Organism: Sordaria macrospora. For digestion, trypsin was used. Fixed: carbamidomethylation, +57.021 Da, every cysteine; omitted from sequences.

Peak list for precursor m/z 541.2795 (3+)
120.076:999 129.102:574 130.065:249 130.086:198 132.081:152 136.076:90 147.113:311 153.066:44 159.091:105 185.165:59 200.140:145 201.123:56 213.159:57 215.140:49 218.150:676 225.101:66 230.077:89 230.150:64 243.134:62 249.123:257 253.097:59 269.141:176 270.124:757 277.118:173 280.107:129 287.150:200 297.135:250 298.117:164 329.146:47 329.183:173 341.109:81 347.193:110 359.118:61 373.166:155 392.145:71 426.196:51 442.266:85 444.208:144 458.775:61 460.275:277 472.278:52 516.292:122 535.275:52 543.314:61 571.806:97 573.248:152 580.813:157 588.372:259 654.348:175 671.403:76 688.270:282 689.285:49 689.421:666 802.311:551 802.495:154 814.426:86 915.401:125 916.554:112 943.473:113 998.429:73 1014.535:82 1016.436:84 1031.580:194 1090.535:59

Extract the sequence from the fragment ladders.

The precursor ion (m/z 541.2795, charge 3+) has a neutral mass of 1620.817 Da.

y-ion ladder, read starting at the C-terminus, from H2O plus a proton (19.018):
y1 147.113: +128.095 = K
y2 218.150: +71.037 = A
y3 347.193: +129.043 = E
y4 460.275: +113.082 = L/I
y5 588.372: +128.097 = K
y6 689.421: +101.049 = T
y7 802.495: +113.074 = L/I
y8 916.554: +114.059 = N
y9 1031.580: +115.026 = D
Intact peptide (MH+) less the final y ion: 590.24 = an unresolved gap

From these steps alone: <gap 590.24>DNLTKLEAK. L stands for leucine or isoleucine, which have the same mass.

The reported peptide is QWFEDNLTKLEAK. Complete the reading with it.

Gap 590.24 -> QWFE (590.249)
Peptide mass: 1620.815 Da (calculated).

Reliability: 0.99
Matched peaks: y1-H2O (129.102); y1-NH3 (130.086); y1 (147.113); imm W (159.091); y2-H2O (200.140); y2-NH3 (201.123); int(LT) (215.140); y2 (218.150); int(DN) (230.077); int(TK) (230.150); int(LE) (243.134); int(FE-CO) (249.123); int(FE) (277.118); a2 (287.150); b2-H2O (297.135); b2-NH3 (298.117); y3-H2O (329.183); int(EDN-H2O) (341.109); y3 (347.193); int(EDN) (359.118); int(FED) (392.145); y4-H2O (442.266); b3-H2O (444.208); y8++ (458.775); y4 (460.275); int(TKLE) (472.278); y9++ (516.292); parent-H2O+++ (535.275); y10-H2O++ (571.806); b4-H2O (573.248); y10++ (580.813); y5 (588.372); y11++ (654.348); y6-H2O (671.403); b5-H2O (688.270); y6 (689.421); b6-H2O (802.311); y7 (802.495); b7-H2O (915.401); y8 (916.554); y9-NH3 (1014.535); b8-H2O (1016.436); y9 (1031.580)